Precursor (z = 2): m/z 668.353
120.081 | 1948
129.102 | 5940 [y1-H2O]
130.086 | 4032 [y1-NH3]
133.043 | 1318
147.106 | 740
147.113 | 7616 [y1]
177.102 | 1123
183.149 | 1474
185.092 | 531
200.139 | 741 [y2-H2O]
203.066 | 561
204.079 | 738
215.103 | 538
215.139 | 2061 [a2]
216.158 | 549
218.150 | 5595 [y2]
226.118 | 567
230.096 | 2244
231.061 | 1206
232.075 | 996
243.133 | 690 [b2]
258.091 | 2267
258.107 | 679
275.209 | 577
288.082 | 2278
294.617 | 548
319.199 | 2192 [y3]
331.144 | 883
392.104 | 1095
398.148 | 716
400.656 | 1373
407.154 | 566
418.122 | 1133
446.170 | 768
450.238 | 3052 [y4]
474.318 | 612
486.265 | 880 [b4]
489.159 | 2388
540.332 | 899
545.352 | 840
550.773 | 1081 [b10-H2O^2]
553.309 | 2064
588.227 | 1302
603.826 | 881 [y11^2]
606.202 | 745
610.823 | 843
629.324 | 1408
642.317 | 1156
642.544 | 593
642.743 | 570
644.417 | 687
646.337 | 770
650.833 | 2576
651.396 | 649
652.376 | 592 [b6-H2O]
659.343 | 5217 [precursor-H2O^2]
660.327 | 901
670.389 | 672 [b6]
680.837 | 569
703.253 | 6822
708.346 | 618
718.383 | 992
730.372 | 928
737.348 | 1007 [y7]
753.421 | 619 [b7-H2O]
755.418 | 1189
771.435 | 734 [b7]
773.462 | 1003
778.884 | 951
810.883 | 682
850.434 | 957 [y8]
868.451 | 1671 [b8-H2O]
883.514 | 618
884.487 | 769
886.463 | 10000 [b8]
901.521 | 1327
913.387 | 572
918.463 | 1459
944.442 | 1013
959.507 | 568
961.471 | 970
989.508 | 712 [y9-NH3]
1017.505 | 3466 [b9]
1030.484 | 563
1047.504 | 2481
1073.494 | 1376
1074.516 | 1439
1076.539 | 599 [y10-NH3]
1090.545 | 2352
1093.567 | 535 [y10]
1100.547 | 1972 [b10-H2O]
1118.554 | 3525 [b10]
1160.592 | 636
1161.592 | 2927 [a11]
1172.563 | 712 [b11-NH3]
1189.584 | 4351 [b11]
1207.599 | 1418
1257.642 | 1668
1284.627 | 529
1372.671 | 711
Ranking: {"EISRLATDMTAK": "high, 99%"}
PTMs: none | Protein match: Talin-1 isoform X1 (LOC113499982, A0A7E5W6Y1) | Protein positions: 1884-1895 | Species: Trichoplusia ni | Observed mass: 1334.691 Da | Order not fixed by the main ion series: S3-R4

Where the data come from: Source organism: Trichoplusia ni. Sample conditions: strain: High Five cells; material: purified recombinant human UBR4/KCMF1/CALM1 complex with copurified insect proteins; extract: HisTrap affinity and size-exclusion purification. Digest: trypsin. Fragmentation: HCD; instrument: Orbitrap Exploris 480.